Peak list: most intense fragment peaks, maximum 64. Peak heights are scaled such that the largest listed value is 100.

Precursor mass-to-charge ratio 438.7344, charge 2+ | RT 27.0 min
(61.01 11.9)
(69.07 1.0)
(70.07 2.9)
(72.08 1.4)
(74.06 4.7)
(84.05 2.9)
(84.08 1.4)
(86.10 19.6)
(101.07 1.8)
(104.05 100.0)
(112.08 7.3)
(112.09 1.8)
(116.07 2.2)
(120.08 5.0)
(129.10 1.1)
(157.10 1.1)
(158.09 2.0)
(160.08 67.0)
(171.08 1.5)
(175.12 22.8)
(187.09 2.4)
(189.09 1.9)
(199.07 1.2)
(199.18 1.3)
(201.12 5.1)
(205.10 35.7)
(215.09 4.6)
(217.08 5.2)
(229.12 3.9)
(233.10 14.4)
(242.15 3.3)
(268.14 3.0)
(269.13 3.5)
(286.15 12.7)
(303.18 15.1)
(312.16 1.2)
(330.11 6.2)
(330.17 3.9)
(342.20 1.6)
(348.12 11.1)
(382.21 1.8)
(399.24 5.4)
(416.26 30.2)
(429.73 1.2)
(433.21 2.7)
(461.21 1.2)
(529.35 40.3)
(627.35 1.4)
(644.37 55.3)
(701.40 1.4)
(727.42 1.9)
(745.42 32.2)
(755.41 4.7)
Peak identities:
- y1 +R, 175.12
- y2 +Q, 303.18
- y3 +I, 416.26
- y4 +I, 529.35
- y5 +D, 644.37
- y6 +T, 745.42
- b2 +MT, 233.10
- b3 +D, 348.12
- b4 +I, 461.21
- y1-NH3, 158.09
- y2-NH3, 286.15
- y3-NH3, 399.24
- y5-NH3, 627.35
- y6-H2O, 727.42
- b2-H2O, 215.09
- b3-H2O, 330.11
- a2, 205.10
- a4, 433.21
- precursor-H2O^2, 429.73
- internal-TD-CO, 189.09
- internal-TD-H2O, 199.07
- internal-DI-CO, 201.12
- internal-TD, 217.08
- internal-DI, 229.12
- internal-IQ, 242.15
- internal-TDI-H2O, 312.16
- internal-TDI, 330.17
- internal-DII, 342.20
- immonium T, 74.06
- immonium Q-NH3, 84.05
- immonium L/I, 86.10
- immonium Q, 101.07
- immonium M, 104.05
- immonium R-NH3, 112.09
Leading candidate: MTDIIQR [99%]
Modified residues: none
Chemical formula: C36H65N11O12S
Bonds covered: 6 of 6
Protein match: Small ribosomal subunit protein eS1 (RPS1, A0A2H3HJP7)
Position in protein: 168-174
Protein's organism: Gibberella zeae
Residues whose order the peaks leave open: none

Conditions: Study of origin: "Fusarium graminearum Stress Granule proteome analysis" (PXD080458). Biological source: Fusarium graminearum. Conditions of this sample: extract: stress granule-enriched fraction. The enzyme used for digestion was trypsin. Recorded on Q Exactive.